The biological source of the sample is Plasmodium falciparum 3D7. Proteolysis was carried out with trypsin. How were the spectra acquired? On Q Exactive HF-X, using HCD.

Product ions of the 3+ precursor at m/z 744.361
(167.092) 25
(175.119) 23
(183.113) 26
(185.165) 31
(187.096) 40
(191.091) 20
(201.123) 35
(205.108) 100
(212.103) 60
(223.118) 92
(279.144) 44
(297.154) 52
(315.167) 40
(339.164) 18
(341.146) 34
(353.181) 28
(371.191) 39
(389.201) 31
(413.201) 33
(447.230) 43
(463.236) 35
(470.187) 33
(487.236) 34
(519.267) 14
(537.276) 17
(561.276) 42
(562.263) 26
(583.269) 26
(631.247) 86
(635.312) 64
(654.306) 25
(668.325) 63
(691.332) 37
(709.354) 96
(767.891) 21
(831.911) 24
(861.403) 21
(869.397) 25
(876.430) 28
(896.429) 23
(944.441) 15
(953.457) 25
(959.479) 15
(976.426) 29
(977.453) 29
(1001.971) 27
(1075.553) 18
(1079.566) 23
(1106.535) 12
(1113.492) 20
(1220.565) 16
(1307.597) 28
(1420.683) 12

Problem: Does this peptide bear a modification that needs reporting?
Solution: Nope.

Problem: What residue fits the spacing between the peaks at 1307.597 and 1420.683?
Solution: Between the peaks lies a gap of 113.086, matching leucine or isoleucine (L/I), for which the residue mass is 113.084.

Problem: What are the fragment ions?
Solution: y7 = 876.43, y9 = 1106.54, y10 = 1220.57, y11 = 1307.60, y11^2 = 654.31, y12 = 1420.68, y14^2 = 831.91, y15^2 = 896.43, y16^2 = 953.46, y17^2 = 1001.97, y17^3 = 668.33, y8-H2O = 959.48, y16-H2O^2 = 944.44, a2 = 201.12

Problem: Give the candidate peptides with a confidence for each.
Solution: LDPNEEILSNETEEKNTQK (99%)